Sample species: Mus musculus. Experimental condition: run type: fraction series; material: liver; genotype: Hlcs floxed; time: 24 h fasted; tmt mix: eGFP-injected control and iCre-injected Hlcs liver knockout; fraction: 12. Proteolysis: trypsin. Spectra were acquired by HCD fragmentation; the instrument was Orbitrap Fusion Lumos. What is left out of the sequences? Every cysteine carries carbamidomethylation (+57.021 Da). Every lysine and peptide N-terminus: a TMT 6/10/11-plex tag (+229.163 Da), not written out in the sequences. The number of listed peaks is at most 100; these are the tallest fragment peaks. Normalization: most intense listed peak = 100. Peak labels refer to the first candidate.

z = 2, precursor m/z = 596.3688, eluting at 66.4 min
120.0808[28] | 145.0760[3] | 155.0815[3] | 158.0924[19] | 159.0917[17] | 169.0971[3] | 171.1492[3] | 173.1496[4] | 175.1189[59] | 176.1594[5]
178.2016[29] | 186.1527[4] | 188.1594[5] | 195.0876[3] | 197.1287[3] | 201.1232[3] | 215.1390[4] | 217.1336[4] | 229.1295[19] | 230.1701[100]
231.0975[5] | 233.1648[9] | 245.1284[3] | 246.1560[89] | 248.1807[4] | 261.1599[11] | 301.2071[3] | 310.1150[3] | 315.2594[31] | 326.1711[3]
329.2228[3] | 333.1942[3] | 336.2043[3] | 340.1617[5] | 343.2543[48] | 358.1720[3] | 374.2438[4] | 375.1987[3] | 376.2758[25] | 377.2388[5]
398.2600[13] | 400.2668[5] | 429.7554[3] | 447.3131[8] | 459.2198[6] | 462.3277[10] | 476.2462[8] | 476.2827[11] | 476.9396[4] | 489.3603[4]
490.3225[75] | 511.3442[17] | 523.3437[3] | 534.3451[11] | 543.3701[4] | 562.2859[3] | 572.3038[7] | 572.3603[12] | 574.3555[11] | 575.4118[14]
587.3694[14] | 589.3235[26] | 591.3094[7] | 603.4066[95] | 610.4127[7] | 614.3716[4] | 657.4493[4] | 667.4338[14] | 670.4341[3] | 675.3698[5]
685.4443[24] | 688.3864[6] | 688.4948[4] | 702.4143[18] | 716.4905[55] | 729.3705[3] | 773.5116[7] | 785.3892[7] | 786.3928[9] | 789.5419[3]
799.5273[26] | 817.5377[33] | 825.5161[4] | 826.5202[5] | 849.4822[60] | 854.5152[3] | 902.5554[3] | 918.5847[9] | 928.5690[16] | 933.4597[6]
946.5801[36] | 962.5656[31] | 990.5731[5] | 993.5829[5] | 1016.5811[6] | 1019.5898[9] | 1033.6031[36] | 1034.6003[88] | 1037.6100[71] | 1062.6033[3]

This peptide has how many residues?
Peptide length = 8 residues.

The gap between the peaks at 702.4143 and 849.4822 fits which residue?
They sit 147.0679 apart, and that matches phenylalanine (F) (residue mass 147.0684).

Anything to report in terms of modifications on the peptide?
No reportable modification.

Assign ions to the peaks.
{"y1+ +R": 175.1189, "y2+ +A": 246.1560, "y3+ +E": 375.1987, "y4+ +T": 476.2462, "y6+ +IL": 702.4143, "y7+ +F": 849.4822, "b1+ +L": 343.2543, "b2+ +F": 490.3225, "b3+ +I": 603.4066, "b4+ +L": 716.4905, "b5+ +T": 817.5377, "b6+ +E": 946.5801, "y1-NH3+": 158.0924, "y2-NH3+": 229.1295, "y3-NH3+": 358.1720, "y4-NH3+": 459.2198, "y5-NH3+": 572.3038, "b5-H2O+": 799.5273, "b6-H2O+": 928.5690, "a1+": 315.2594, "a2+": 462.3277, "a3+": 575.4118, "a4+": 688.4948, "a5+": 789.5419, "a6+": 918.5847, "internal-LT-H2O": 197.1287, "internal-LT": 215.1390, "internal-TE": 231.0975, "internal-FI-CO": 233.1648, "internal-FI": 261.1599, "internal-FIL": 374.2438, "F immonium": 120.0808, "cleaved tag": 230.1701}

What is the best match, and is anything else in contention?
LFILTEAR
Estimated probability: 99%

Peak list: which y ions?
y1, y2, y3, y4, y6 and y7.